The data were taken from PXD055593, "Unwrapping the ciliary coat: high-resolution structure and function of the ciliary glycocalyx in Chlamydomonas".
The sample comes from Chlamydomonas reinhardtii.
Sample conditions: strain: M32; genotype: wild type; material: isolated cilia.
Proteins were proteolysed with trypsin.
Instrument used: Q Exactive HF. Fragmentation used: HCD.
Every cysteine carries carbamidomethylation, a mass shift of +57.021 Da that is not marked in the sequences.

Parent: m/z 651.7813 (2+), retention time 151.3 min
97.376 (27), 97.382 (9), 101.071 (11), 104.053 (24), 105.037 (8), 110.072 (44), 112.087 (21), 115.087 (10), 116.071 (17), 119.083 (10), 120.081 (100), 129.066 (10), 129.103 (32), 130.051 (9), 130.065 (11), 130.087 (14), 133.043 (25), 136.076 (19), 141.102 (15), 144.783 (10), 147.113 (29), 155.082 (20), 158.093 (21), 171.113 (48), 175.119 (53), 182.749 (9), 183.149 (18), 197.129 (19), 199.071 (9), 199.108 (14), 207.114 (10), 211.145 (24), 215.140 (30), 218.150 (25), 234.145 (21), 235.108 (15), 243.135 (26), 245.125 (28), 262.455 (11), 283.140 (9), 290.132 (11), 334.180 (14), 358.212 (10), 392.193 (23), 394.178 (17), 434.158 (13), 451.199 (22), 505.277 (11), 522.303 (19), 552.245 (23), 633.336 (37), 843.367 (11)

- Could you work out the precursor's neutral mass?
  The expression (m/z − 1.00728) × 2 evaluates to 1301.548 Da.

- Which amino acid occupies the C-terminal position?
  The residue is lysine (K).

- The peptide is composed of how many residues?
  The peptide has 12 residues.

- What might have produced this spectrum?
  PTCTGSFTGCSK
How sure: confident, 99%

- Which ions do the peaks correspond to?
  120.081 [immonium F] | 129.103 [y1-H2O] | 130.087 [y1-NH3] | 133.043 [immonium C(cam)] | 147.113 [y1] | 171.113 [a2] | 199.108 [b2] | 234.145 [y2] | 394.178 [y3] | 451.199 [y4] | 552.245 [y5] | 843.367 [y8]

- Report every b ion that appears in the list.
  b2.

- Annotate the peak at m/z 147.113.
  Peak m/z 147.113 -> y1: the last residue (K), charge 1+.

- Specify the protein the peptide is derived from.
  Uncharacterized protein (CHLRE_09g392867v5, A0A2K3DCH9), residues 2132 to 2143.

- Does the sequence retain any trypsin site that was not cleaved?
  Missed cleavages: none.